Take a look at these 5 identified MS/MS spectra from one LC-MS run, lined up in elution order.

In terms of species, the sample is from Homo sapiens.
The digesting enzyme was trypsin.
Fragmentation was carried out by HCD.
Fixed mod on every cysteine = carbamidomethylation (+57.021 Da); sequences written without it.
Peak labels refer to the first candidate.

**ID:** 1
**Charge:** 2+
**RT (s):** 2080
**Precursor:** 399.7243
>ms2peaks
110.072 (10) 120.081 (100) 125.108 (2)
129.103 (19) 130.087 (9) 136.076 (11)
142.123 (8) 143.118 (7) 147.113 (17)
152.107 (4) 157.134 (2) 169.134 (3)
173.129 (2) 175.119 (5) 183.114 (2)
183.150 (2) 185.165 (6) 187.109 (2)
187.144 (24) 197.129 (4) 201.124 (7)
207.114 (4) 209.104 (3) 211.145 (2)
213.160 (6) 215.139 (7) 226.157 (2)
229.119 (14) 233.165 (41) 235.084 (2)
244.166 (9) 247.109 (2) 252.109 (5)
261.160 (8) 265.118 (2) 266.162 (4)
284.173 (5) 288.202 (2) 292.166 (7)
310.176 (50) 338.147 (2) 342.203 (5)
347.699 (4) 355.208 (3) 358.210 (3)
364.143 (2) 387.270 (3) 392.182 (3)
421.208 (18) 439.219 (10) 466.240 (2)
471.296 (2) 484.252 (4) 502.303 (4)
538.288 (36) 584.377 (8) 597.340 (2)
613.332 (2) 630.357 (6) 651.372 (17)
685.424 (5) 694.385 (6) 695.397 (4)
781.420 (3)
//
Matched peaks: y1 +K at 147.113, y2 +Y at 310.176, y3 +E at 439.219, y4 +V at 538.288, y5 +L at 651.372, b2 +FL at 261.160, y1-H2O at 129.103, y1-NH3 at 130.087, y2-H2O at 292.166, y3-H2O at 421.208, a2 at 233.165, internal-LV-CO at 185.165, internal-VE-CO at 201.124, internal-LV at 213.160, internal-VE at 229.119, internal-LVE at 342.203, internal-VEY at 392.182, F immonium at 120.081, Y immonium at 136.076
Assignment: FLVEYK (0.99)
Mods: none
Matched intensity: 66%
Precursor neutral mass: 797.434 Da

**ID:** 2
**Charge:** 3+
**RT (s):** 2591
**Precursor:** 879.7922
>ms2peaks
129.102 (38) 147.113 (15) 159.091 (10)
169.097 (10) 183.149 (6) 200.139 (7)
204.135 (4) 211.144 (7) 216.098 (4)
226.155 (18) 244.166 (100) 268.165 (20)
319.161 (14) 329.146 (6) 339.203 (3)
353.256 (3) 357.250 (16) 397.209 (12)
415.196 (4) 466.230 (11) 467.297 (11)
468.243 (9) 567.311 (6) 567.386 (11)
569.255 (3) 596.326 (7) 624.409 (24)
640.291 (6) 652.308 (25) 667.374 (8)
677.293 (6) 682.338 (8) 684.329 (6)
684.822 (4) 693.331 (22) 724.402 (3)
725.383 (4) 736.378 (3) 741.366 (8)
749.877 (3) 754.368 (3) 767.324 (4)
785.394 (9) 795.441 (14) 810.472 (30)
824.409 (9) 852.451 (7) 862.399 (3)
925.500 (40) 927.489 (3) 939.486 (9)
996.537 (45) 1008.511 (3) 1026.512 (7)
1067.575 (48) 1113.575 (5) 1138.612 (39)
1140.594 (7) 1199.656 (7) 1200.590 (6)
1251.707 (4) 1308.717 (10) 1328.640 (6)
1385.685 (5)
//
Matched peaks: y1 +K at 147.113, y2 +P at 244.166, y3 +L at 357.250, y5 +PL at 567.386, y6 +G at 624.409, y8 +GE at 810.472, y9 +D at 925.500, y10 +A at 996.537, y11 +A at 1067.575, y12 +A at 1138.612, y13 +L at 1251.707, y14 +G at 1308.717, b2 +KA at 200.139, b5 +PAV at 467.297, b7 +EA at 667.374, b8 +G at 724.402, b9 +A at 795.441, b10 +G at 852.451, b11 +S at 939.486, b12 +S at 1026.512, b13 +S at 1113.575, b14 +S at 1200.590, b15 +Q at 1328.640, b16 +G at 1385.685, b16²⁺ at 693.331, b17²⁺ +L at 749.877, b18²⁺ +A at 785.394, y1-H2O at 129.102, y2-H2O at 226.155, b12-H2O at 1008.511, b16-H2O²⁺ at 684.329, b16-NH3²⁺ at 684.822, b17-NH3²⁺ at 741.366, internal-AP at 169.097, internal-PL-CO at 183.149, internal-PL at 211.144, internal-SQ at 216.098, internal-PAV at 268.165, internal-EAGA at 329.146, internal-APAV at 339.203, internal-PAVE at 397.209, internal-PAVEA at 468.243
Assignment: KAPAVEAGAGSSSSQGLAAADGEGPLLPK via the M+1 peak (0.90)
Mods: none
Matched intensity: 81%
Precursor neutral mass: 2636.355 Da (M+1 peak)

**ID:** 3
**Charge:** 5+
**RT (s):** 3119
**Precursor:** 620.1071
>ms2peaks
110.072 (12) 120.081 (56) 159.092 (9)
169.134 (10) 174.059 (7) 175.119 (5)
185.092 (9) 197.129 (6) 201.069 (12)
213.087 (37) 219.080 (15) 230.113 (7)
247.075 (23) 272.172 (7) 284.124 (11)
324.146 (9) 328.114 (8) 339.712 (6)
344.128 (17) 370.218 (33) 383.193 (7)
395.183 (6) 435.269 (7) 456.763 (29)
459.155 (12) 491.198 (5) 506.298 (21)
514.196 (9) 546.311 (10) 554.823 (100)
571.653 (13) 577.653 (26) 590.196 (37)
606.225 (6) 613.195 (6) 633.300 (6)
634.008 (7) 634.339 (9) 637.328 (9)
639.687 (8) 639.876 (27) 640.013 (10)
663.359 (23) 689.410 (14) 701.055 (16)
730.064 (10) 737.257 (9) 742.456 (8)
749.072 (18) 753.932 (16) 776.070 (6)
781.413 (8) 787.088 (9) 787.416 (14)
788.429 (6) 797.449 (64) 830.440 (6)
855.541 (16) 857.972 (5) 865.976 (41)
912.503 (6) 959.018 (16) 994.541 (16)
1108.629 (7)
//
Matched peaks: y1 +R at 175.119, y2 +P at 272.172, y5²⁺ +HIR at 339.712, y7²⁺ +YA at 456.763, y8²⁺ +V at 506.298, y9²⁺ +P at 554.823, y9³⁺ at 370.218, y11²⁺ +GL at 639.876, y12²⁺ +V at 689.410, y13²⁺ +E at 753.932, y14²⁺ +S at 797.449, y15²⁺ +H at 865.976, y15³⁺ at 577.653, y16²⁺ +W at 959.018, y17²⁺ +A at 994.541, y17³⁺ at 663.359, y18³⁺ +I at 701.055, y19³⁺ +S at 730.064, y20³⁺ +G at 749.072, y21³⁺ +N at 787.088, b2 +MD at 247.075, b3 +P at 344.128, b4 +D at 459.155, b5 +M at 590.196, y9-NH3²⁺ at 546.311, a2 at 219.080, internal-PV-CO at 169.134, internal-DP-CO at 185.092, internal-PV at 197.129, internal-DP at 213.087, internal-WH at 324.146, internal-DPD at 328.114, internal-AWH at 395.183, internal-PDMF at 491.198, H immonium at 110.072, F immonium at 120.081, W immonium at 159.092, y21³⁺ isotope at 787.416
Assignment: MDPDMFNGSIAWHSEVGLPVYAHIRPR via the M+1 peak (0.85)
Mods: none
Matched intensity: 79%
Precursor neutral mass: 3095.499 Da (M+1 peak)

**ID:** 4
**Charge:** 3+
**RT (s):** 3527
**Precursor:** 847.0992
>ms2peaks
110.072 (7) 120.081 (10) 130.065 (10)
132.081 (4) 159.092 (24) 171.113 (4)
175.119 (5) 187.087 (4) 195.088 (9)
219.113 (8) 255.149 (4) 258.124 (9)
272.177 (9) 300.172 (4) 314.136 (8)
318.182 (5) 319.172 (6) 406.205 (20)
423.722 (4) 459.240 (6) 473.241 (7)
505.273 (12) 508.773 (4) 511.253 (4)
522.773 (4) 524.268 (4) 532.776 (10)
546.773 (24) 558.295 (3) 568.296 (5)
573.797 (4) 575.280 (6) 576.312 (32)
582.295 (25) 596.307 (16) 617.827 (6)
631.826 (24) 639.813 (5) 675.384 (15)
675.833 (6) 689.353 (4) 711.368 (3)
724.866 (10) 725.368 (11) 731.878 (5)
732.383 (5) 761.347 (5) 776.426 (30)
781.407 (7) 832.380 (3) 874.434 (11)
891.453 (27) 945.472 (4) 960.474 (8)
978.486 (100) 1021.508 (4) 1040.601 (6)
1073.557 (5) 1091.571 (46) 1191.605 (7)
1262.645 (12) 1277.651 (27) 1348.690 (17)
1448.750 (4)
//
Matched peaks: y1 +R at 175.119, y3 +GS at 319.172, y4 +S at 406.205, y5 +V at 505.273, y6 +A at 576.312, y7 +V at 675.384, y8 +T at 776.426, y9 +D at 891.453, y10 +S at 978.486, y11 +L at 1091.571, y12 +W at 1277.651, y13 +A at 1348.690, b2 +HG at 195.088, b6 at 761.347, b7 +I at 874.434, b8 +F at 1021.508, b8²⁺ at 511.253, b9²⁺ +A at 546.773, b10 +V at 1191.605, b10²⁺ at 596.307, b11 +A at 1262.645, b11²⁺ at 631.826, b12²⁺ +W at 724.866, b13²⁺ +L at 781.407, y6-H2O at 558.295, y10-H2O at 960.474, y11-H2O at 1073.557, b3-H2O at 314.136, internal-AV at 171.113, internal-FA at 219.113, internal-AW at 258.124, internal-WI-CO at 272.177, internal-WI at 300.172, internal-FAV at 318.182, H immonium at 110.072, F immonium at 120.081, W immonium at 159.092, b12²⁺ isotope at 725.368
Assignment: HGHKDWIFAVAWLSDTVAVSGSR (0.99)
Mods: none
Matched intensity: 79%
Precursor neutral mass: 2538.276 Da

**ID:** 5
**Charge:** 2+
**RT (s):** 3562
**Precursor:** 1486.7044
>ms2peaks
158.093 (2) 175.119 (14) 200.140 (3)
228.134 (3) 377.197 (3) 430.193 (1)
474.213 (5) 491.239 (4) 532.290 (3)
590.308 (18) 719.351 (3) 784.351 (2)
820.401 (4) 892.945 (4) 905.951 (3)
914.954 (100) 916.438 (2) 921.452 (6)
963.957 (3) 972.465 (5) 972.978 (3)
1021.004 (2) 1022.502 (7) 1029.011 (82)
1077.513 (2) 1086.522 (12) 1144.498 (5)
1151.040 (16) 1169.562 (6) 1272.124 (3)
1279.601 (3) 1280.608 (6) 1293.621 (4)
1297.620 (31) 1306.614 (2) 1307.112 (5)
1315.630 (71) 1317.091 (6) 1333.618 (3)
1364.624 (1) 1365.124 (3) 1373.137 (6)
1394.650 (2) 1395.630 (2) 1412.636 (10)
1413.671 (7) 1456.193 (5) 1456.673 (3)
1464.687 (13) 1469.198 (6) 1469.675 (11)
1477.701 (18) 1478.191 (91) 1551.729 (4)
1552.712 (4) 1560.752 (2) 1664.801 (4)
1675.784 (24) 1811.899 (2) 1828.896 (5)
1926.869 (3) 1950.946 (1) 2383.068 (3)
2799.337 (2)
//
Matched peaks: y1 +R at 175.119, y3 +MA at 377.197, y4 +N at 491.239, y5 +V at 590.308, y6 +E at 719.351, y7 +T at 820.401, y8 +T at 921.452, y9 +T at 1022.502, y10 +F at 1169.562, y11 +Q at 1297.620, y12 +D at 1412.636, y15 +FLR at 1828.896, y15²⁺ at 914.954, y16²⁺ +D at 972.465, y17²⁺ +L at 1029.011, y18²⁺ +D at 1086.522, y19²⁺ +E at 1151.040, y22²⁺ +SLE at 1315.630, y23²⁺ +D at 1373.137, b2 +NL at 228.134, b4 +DS at 430.193, b10 at 1144.498, b13 +FLR at 1560.752, b14 +D at 1675.784, y1-NH3 at 158.093, y4-NH3 at 474.213, y11-H2O at 1279.601, y12-H2O at 1394.650, y12-NH3 at 1395.630, y13-NH3 at 1551.729, y14-NH3 at 1664.801, y15-H2O²⁺ at 905.951, y16-NH3²⁺ at 963.957, y18-H2O²⁺ at 1077.513, y22-H2O²⁺ at 1306.614, y22-NH3²⁺ at 1307.112, y23-NH3²⁺ at 1364.624, a2 at 200.140, precursor-H2O²⁺ at 1477.701, precursor-NH3²⁺ at 1478.191, internal-DFLR at 532.290, y23-NH3²⁺ isotope at 1365.124
Assignment: NLDSLEEDLDFLRDQFTTTEVNMAR (0.99)
Mods: none
Matched intensity: 87%
Precursor neutral mass: 2971.394 Da